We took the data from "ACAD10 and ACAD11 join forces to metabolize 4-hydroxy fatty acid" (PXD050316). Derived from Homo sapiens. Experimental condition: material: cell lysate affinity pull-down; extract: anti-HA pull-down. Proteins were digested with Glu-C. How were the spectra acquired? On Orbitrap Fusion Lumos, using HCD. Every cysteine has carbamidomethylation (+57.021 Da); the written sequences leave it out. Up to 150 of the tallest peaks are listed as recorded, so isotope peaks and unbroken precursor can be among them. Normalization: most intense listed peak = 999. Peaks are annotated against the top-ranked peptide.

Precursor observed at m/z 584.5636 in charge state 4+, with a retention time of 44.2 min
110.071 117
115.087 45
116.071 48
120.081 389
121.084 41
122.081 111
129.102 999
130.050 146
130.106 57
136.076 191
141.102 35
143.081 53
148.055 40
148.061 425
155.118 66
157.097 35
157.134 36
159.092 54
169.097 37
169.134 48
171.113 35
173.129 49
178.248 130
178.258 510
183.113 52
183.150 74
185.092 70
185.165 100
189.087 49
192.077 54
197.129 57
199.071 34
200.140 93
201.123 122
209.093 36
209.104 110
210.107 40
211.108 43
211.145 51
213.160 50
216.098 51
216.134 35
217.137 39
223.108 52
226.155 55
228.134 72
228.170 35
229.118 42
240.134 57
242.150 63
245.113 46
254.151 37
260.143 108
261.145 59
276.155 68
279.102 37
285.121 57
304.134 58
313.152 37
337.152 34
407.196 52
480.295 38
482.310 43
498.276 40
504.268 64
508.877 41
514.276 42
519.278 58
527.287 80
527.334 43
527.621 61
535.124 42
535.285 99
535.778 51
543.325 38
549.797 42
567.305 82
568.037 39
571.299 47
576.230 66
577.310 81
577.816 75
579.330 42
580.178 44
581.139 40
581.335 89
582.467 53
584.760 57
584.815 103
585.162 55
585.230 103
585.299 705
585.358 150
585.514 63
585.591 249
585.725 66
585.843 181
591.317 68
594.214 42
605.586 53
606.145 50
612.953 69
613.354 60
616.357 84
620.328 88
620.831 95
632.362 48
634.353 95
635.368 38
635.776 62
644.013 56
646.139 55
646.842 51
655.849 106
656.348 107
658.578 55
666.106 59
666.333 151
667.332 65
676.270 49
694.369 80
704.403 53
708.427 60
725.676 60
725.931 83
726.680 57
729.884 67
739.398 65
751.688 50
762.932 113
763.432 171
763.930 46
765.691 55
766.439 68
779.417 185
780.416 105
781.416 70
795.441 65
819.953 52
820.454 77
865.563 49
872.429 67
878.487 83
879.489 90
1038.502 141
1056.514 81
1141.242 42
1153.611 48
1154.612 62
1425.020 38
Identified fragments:
mz,ion
148.061,y1
120.081,immonium F
136.076,immonium Y
779.417,y6
666.333,y5
130.050,y1-H2O
110.071,immonium H
209.104,b2
656.348,b13++ isotope
655.849,b13++
780.416,y6 isotope
620.831,b12++ isotope
879.489,y7 isotope
620.328,b12++
878.487,y7
577.310,y10++
577.816,y10++ isotope
781.416,y6 2nd isotope
276.155,y2
667.332,y5 isotope
504.268,internal LMKM
242.150,internal IGA
1154.612,y10 isotope
519.278,internal MKMK
407.196,y3
646.842,b13-H2O++
1153.611,y10
121.084,immonium F isotope
210.107,b2 isotope
313.152,internal PSQ
Peptide call: AHGKLYSPSQIGAFVLMKMKE [high]
PTMs: none | Monoisotopic mass: 2334.2228 Da | Bonds covered: 10 of 20 | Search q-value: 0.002 | Protein match: Stress-70 protein, mitochondrial (HSPA9, P38646) | Taxon: Homo sapiens | Stretches of unproven order: A1-H2, G3-I11, M17-K18